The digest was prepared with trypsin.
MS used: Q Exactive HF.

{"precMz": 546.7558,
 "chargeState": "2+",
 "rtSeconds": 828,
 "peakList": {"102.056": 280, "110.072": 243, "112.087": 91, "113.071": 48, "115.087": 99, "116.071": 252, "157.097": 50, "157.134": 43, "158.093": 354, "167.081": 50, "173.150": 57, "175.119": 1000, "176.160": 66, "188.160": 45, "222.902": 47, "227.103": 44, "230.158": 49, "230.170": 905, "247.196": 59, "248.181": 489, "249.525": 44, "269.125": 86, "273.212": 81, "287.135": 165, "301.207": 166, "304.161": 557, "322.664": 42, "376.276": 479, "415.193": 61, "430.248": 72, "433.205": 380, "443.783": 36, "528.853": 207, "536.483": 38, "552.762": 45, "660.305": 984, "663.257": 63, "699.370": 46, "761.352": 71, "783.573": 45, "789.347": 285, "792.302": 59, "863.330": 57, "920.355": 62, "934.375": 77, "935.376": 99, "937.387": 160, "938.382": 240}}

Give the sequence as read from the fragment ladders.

At charge 2+, a precursor m/z of 546.7558 gives a neutral mass of 1091.497 Da.

y-ion series, C-terminus onward, starting at 19.018 (water plus a proton):
y1 175.119: +156.101 = R
y2 304.161: +129.042 = E
y3 433.205: +129.044 = E
y5 663.257: +230.052 = a gap consistent with D + D
y6 792.302: +129.045 = E
The gap from the last y ion to the whole peptide (MH+) is 300.20, which corresponds to A with the terminal +229.16

b ions in order from the N-terminus, measured from a proton (1.007):
b1 301.207: +300.200 = A with the terminal +229.16
b2 430.248: +129.041 = E
b4 660.305: +230.057 = a gap consistent with D + D
b5 789.347: +129.042 = E
The last b ion falls 285.15 short of MH+ minus water, which corresponds to a gap, perhaps E + R, or V + W

What the steps support is (tmt)-AE[gap 230.057]EER; they leave the rest open.

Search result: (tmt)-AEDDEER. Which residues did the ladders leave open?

The gap of 230.057 is DD, calculated 230.054.
Calculated mass 1091.493 Da; observed 1091.497 Da.

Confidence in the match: 98%
Annotation:
175.119	y1+ +R
304.161	y2+ +E
433.205	y3+ +E
663.257	y5+ +DD
792.302	y6+ +E
301.207	b1+ +(tmt)-A
430.248	b2+ +E
660.305	b4+ +DD
789.347	b5+ +E
158.093	y1-NH3+
287.135	y2-NH3+
415.193	y3-H2O+
273.212	a1+
761.352	a5+
102.056	immonium E
112.087	immonium R-NH3
230.170	whole tag